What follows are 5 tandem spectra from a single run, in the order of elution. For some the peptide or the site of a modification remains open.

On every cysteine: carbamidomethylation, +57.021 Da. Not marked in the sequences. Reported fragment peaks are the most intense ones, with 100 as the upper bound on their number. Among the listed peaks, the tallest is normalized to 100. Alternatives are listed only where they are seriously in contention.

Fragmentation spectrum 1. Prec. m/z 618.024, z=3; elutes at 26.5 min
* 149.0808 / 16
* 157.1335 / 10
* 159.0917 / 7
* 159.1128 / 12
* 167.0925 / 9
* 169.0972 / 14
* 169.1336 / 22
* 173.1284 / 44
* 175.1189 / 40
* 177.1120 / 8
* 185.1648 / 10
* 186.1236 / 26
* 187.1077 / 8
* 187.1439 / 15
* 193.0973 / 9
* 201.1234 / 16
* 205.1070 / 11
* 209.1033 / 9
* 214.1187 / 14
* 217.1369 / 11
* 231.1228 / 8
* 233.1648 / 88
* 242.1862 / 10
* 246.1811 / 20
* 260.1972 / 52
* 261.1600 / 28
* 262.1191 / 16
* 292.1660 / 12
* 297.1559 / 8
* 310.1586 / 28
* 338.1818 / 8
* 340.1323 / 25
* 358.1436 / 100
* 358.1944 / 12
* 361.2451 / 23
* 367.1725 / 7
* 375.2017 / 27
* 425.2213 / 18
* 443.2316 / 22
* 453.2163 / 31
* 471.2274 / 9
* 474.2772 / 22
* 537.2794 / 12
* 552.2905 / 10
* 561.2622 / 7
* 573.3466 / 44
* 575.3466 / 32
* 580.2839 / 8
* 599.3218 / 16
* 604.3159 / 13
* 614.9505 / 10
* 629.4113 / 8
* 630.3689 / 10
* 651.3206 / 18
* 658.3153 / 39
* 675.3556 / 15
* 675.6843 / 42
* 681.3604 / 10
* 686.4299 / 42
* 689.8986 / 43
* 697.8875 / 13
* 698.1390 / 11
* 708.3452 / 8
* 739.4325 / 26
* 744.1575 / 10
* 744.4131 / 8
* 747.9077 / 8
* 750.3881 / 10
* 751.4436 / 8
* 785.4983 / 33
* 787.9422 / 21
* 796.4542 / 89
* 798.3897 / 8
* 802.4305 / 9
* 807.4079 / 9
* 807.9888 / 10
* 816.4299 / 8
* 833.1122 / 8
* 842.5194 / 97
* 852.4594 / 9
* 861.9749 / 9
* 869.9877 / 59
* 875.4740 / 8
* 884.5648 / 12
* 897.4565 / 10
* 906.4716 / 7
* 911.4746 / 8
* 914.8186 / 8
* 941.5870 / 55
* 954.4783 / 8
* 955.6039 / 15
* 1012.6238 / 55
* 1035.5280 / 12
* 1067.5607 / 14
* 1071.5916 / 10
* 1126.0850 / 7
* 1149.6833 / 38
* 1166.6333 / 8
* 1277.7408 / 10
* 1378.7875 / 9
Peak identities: -
Call: unidentified

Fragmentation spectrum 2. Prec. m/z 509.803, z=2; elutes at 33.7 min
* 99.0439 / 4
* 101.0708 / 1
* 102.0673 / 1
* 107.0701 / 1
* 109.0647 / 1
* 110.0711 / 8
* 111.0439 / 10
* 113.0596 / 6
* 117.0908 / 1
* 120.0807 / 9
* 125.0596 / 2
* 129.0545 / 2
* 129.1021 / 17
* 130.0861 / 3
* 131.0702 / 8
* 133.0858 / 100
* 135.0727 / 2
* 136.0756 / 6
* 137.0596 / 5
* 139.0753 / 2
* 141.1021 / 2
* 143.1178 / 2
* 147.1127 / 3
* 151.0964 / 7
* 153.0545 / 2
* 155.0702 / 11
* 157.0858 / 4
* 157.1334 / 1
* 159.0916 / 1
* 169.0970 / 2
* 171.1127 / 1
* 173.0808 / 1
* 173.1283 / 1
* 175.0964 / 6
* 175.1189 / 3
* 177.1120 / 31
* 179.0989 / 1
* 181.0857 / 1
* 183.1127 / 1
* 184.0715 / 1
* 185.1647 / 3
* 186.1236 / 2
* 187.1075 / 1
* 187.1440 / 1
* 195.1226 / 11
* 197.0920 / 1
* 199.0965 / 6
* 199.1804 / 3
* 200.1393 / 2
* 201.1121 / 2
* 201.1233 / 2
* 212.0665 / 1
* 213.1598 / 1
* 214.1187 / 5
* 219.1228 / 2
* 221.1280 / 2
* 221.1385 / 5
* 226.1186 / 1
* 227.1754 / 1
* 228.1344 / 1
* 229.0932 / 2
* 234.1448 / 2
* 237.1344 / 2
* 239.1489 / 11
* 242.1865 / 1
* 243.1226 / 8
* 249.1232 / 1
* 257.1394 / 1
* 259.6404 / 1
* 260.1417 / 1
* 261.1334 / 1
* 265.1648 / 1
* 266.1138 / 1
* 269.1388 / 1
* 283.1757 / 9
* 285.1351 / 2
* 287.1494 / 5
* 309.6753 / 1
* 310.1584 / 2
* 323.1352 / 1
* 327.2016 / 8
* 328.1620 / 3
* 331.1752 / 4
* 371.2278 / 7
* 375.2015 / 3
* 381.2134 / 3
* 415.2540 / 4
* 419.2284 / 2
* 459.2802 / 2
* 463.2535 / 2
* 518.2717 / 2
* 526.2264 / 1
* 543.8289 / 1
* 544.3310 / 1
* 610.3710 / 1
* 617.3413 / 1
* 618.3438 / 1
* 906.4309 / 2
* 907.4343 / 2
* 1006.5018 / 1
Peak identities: -
Call: unassigned
Several fragments fit a peptide of similar m/z: VNNLGNNVTFERSKLKLIVSSDVHFSK (6+, m/z 508.45): y1 = 147.1127 | b2 = 214.1187 | y2 = 234.1448 | b3 = 328.1620 | y3 = 381.2134 | y4 = 518.2717 | y5 = 617.3413 | y8 = 906.4309

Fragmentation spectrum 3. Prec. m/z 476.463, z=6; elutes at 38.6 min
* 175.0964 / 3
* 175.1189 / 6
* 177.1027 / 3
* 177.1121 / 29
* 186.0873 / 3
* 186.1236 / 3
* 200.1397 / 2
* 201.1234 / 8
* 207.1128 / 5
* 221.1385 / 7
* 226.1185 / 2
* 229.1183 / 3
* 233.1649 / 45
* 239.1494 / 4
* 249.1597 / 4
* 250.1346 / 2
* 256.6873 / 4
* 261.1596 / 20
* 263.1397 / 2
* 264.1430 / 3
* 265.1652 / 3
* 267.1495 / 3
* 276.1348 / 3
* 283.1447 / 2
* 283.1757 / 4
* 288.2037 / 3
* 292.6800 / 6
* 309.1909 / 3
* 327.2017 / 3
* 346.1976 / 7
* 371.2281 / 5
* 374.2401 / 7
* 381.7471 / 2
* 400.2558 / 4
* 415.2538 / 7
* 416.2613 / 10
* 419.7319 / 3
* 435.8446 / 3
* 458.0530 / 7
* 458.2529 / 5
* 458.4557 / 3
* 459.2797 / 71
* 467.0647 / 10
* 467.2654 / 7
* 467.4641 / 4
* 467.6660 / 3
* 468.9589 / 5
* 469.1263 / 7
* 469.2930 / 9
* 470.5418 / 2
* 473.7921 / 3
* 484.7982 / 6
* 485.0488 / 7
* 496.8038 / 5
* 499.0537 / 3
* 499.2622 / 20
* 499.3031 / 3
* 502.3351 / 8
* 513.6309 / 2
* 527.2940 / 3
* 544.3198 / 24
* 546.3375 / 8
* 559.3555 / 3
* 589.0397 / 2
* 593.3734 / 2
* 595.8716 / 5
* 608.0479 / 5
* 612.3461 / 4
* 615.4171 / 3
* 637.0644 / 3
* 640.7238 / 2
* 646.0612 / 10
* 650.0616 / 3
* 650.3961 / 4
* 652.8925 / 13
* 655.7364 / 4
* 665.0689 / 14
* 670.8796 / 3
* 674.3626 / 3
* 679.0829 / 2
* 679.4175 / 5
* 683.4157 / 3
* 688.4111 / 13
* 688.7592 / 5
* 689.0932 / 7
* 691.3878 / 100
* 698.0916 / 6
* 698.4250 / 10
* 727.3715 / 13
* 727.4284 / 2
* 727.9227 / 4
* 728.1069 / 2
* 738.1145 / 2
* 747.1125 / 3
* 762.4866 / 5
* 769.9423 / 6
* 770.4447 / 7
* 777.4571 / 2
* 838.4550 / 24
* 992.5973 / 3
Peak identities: -
Call: unknown

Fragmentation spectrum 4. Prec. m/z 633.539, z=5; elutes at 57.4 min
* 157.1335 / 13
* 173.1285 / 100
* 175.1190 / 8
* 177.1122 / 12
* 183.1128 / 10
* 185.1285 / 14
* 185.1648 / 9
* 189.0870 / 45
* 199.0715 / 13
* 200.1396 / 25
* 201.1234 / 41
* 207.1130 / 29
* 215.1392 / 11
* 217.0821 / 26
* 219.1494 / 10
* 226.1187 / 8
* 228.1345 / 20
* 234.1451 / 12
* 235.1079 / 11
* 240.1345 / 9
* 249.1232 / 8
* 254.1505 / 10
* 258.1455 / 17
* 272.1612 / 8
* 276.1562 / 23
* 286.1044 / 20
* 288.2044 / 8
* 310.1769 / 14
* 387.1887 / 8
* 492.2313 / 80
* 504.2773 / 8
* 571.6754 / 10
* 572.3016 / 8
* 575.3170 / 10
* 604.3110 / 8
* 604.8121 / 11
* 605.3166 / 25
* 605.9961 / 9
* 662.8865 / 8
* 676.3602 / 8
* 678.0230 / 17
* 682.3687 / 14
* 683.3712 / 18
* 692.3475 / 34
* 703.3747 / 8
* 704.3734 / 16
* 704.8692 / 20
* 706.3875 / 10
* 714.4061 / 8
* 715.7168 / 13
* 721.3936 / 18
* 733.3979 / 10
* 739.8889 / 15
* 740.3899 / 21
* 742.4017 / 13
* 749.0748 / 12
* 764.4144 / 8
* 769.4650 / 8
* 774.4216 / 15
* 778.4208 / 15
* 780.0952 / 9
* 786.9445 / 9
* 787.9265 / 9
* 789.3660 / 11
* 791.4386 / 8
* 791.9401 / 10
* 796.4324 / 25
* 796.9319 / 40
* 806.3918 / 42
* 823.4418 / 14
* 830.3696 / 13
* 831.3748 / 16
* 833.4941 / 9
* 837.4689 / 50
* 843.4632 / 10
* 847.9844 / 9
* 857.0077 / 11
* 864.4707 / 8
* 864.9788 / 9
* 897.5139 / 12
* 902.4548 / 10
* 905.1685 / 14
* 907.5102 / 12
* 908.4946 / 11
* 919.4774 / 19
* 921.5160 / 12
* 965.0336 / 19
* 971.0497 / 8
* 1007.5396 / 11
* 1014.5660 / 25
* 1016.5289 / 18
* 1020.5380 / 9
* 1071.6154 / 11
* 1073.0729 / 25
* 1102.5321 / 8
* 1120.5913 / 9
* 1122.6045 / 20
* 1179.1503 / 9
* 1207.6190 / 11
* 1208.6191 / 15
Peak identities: -
Call: no peptide assigned

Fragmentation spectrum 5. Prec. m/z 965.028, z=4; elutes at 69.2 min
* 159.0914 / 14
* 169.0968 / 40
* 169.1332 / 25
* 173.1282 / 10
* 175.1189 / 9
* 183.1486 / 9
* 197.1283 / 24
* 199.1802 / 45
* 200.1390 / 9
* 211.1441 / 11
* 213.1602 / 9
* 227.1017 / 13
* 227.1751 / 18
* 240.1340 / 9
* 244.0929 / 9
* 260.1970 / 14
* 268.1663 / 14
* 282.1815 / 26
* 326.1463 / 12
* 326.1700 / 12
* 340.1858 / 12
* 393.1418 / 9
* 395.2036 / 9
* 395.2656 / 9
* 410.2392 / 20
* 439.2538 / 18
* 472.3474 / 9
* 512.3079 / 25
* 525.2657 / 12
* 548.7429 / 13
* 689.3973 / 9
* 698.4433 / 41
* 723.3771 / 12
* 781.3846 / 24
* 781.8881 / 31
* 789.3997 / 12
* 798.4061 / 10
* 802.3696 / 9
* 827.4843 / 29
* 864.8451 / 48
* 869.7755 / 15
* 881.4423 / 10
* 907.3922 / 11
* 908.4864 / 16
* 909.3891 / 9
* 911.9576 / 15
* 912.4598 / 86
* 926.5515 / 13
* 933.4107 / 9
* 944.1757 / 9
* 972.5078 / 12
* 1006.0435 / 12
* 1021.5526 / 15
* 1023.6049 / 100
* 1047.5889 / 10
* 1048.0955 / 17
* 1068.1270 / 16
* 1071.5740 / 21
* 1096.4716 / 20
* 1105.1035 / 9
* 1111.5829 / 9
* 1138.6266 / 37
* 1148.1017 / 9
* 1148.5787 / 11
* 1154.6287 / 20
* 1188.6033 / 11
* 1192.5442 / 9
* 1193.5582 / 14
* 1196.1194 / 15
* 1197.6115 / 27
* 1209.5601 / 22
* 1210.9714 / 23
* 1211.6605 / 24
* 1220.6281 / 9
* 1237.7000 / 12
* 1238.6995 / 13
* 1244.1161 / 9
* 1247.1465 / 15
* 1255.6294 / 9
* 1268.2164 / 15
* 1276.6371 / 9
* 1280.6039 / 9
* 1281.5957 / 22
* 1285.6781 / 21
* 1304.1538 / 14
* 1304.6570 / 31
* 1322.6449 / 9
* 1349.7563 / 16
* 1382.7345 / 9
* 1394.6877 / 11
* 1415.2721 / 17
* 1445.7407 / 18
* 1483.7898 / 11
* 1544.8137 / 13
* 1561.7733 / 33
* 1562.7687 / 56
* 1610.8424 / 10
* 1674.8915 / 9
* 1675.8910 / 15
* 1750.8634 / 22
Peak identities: -
Call: unassigned

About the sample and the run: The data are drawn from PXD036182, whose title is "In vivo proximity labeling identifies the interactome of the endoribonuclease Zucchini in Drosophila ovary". Species: Drosophila melanogaster. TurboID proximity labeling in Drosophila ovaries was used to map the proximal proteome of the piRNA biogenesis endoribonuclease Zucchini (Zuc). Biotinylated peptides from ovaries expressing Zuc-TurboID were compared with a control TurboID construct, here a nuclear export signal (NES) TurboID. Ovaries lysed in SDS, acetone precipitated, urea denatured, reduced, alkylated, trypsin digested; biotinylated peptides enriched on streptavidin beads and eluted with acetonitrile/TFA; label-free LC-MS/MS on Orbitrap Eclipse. Sample details: material: ovary; genotype: transgenic Zucchini-TurboID; treatment: bait: Zucchini-TurboID; extract: streptavidin-enriched biotinylated peptides. Proteolytic enzyme: trypsin. These are HCD spectra acquired on Orbitrap Eclipse.